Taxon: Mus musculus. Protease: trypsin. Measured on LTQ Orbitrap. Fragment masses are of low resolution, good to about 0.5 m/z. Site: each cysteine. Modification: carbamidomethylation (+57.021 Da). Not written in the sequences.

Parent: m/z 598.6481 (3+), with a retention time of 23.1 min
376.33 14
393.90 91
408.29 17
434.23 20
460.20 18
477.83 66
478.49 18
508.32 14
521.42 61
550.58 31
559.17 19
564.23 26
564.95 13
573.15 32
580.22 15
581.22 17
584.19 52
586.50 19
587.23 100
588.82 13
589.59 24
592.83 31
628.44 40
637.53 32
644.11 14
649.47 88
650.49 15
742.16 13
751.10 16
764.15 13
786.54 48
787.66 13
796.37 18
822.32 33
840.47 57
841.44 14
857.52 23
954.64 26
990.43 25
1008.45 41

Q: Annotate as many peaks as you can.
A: 408.29 is y3+ +NLR[Label:13C(6)], 521.42 is y4+ +L, 649.47 is y5+ +Q, 786.54 is y6+ +H, 393.90 is y6++, 857.52 is y7+ +A, 954.64 is y8+ +P, 477.83 is y8++, 644.11 is y12++, 508.32 is b4+, 840.47 is b8+, 1008.45 is b10+ +PA, 573.15 is b11++ +H, 637.53 is b12++ +Q, 751.10 is b14++ +LN, 628.44 is b12-H2O++, 742.16 is b14-H2O++, 592.83 is precursor-H2O+++, 650.49 is y5+ iso1, 787.66 is y6+ iso1, 841.44 is b8+ iso1

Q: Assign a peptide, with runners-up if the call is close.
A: SR[Label:13C(6)]EESSGTPAHQLNLR[Label:13C(6)] [0.99]

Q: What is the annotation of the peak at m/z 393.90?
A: Ion: y6++. m/z: 393.90. Corresponds to the last 6 residues (HQLNLR), charge 2+.

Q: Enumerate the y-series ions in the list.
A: y3, y4, y5, y6, y7, y8 and y12.